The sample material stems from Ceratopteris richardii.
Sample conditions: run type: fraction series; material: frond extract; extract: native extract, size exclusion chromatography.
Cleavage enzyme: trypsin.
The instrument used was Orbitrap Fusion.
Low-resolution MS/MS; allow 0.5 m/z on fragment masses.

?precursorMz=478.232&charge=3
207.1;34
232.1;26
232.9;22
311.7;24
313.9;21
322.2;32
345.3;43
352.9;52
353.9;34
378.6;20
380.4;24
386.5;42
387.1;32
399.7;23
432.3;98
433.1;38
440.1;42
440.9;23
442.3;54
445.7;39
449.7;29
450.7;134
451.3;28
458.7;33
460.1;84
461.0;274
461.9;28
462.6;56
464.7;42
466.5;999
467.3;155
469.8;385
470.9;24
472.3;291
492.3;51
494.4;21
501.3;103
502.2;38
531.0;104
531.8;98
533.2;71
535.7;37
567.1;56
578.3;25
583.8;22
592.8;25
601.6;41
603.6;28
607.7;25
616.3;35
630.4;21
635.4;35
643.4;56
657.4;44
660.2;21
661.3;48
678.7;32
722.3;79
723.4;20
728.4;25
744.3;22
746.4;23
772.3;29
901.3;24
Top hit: HELNYDQTSLGR (prob. 99%)
PTMs: none; Chemical formula: C60H93N19O22; Calculated monoisotopic mass: 1431.6743 Da; Cleavages seen: 8 of 11; Neutral mass: 1431.674 Da; Residues the ladder does not order: H1-E2, L3-N4, G11-R12
Peaks accounted for: 469.8: y8 2+, 472.3: precursor-H2O 3+, 450.7: b7 2+, 501.3: b8 2+, 432.3: y4, 661.3: y6, 657.4: b5, 345.3: y3, 433.1: y4 iso1, 232.1: y2, 583.8: y10 2+